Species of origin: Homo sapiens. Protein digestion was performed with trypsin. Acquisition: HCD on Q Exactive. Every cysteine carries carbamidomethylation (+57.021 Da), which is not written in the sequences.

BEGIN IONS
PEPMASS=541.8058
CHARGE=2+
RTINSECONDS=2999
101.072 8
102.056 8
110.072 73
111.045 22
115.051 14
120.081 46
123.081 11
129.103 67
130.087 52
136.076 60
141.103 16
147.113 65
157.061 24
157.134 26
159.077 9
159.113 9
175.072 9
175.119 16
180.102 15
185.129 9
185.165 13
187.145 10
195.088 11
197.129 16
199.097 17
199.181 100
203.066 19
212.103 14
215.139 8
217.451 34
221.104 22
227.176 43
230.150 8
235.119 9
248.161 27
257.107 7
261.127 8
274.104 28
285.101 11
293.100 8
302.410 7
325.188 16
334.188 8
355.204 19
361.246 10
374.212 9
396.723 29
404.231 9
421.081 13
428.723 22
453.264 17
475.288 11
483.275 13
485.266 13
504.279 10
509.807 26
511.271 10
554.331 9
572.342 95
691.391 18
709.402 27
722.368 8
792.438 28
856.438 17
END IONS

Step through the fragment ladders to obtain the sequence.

The 2+ precursor at m/z 541.8058 corresponds to a neutral mass of 1081.597 Da.

From the C-terminus, the y series, with water plus one proton (19.018) as its origin:
y1 147.113: +128.095 = K
y2 248.161: +101.048 = T
y3 361.246: +113.085 = L/I
y4 475.288: +114.042 = N
y5 572.342: +97.054 = P
y6 709.402: +137.060 = H
y7 856.438: +147.036 = M(+15.99)
MH+ - last y ion: 226.17 = a gap consistent with L/I + L/I

b series, N-terminal residue first, counted from a proton (1.007):
b2 227.176: +226.169 = a gap consistent with L/I + L/I
b3 374.212: +147.036 = M(+15.99)
b4 511.271: +137.059 = H
b6 722.368: +211.097 = perhaps N + P (order unknown)
Beyond the last b ion, up to the whole peptide (MH+, less water): 342.23 = a gap that this step does not resolve

Result: [226.169 Da]M[+15.9949]HPNLTK, incomplete where a mass is shown. L = Leu or Ile.

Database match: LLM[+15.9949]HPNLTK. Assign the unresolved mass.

LL weighs 226.168, for the gap of 226.169.
The whole peptide comes to 1081.595 Da, against 1081.597 measured.

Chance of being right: 0.99
Fragment assignments: 110.072 (H immonium), 129.103 (y1-H2O+), 130.087 (y1-NH3+), 147.113 (y1+), 187.145 (int(LT-CO)), 197.129 (int(LT-H2O)), 199.181 (a2+), 212.103 (int(PN)), 215.139 (int(LT)), 227.176 (b2+), 230.150 (y2-H2O+), 235.119 (int(HP)), 248.161 (y2+), 257.107 (int(M[+15.9949]H-CO)), 261.127 (int(LM[+15.9949])), 285.101 (int(M[+15.9949]H)), 325.188 (int(PNL)), 355.204 (y6++), 361.246 (y3+), 374.212 (b3+), 396.723 (y7-CH4SO++), 428.723 (y7++), 453.264 (y8-CH4SO++), 475.288 (y4+), 483.275 (a4+), 485.266 (y8++), 509.807 (prec-CH4SO++), 511.271 (b4+), 554.331 (y5-H2O+), 572.342 (y5+), 691.391 (y6-H2O+), 709.402 (y6+), 722.368 (b6+), 792.438 (y7-CH4SO+), 856.438 (y7+)